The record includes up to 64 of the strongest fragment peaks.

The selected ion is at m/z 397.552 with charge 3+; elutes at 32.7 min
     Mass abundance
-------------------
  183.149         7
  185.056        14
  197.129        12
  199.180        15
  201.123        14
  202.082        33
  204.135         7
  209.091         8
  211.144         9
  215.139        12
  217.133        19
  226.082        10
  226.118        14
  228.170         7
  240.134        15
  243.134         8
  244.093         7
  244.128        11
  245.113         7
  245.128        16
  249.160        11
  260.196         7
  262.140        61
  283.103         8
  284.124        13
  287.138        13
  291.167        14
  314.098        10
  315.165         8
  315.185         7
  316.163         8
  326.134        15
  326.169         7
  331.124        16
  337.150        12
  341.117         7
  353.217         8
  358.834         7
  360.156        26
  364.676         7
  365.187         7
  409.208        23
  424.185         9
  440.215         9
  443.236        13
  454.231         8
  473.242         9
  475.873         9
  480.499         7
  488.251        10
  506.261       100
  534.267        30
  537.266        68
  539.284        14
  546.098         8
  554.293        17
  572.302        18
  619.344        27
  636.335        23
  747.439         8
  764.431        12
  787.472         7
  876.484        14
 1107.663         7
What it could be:
1. ISNEKLPFDK, 0.99
Formula: C54H87N13O17 | Intensity explained: 41% | Cleavages seen: 8 of 9 | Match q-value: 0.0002 | Organism: Chlorobaculum tepidum | Stretches of unproven order: D9-K10
What each peak is:
201.123: b2
244.128: y2-H2O
245.113: y2-NH3
262.140: y2
315.165: b3
331.124: int(SNE)
360.156: int(PFD)
409.208: y3
473.242: int(LPFD)
488.251: y4-H2O
506.261: y4
539.284: y9 2+
554.293: b5-H2O
572.302: b5
619.344: y5
747.439: y6
764.431: b7-H2O
876.484: y7

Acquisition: Sample origin: Chlorobaculum tepidum TLS. Recorded for this sample: material: extracellular sulfur globules; time: 20 hours post incubation. Digestion: trypsin. Fragmentation mode: HCD.